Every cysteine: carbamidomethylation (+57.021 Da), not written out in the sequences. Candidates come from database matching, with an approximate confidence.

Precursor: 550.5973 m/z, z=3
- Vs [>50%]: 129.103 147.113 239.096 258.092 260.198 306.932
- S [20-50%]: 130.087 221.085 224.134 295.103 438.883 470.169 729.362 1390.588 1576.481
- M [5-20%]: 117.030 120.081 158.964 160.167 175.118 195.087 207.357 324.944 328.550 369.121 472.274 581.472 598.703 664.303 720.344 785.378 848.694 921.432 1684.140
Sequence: HGDM(+15.99)ITIHPCPDIK, probable, 90%
Elemental formula: C70H112N20O22S2; Error: -0.0 ppm; Taxon: Verticillium dahliae; Neutral mass: 1648.770 Da; Stretches of unproven order: H1-G2, D3-H8, P9-C10, P11-D12
Fragment matches:
| m/z | ion |
|---|---|
| 147.113 | y1 |
| 260.198 | y2 |
| 472.274 | y4 |
| 729.362 | y6 |
| 195.087 | b2 |
| 921.432 | b8 |
| 1390.588 | b12 |
| 129.103 | y1-H2O |
| 130.087 | y1-NH3 |
| 470.169 | PCPD internal |

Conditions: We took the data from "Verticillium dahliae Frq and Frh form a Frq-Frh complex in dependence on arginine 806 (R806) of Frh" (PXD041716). The analysed material came from Verticillium dahliae JR2. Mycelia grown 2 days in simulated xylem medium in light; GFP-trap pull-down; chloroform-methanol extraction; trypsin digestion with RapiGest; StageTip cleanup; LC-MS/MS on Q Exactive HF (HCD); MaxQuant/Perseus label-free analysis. Conditions of this sample: strain: JR2; material: mycelium; medium: simulated xylem medium; time: 2 days; extract: GFP pull-down eluate. Digestion: trypsin. Instrument for these spectra: Q Exactive HF. Charge deconvolution was applied to those fragments whose charge was readable.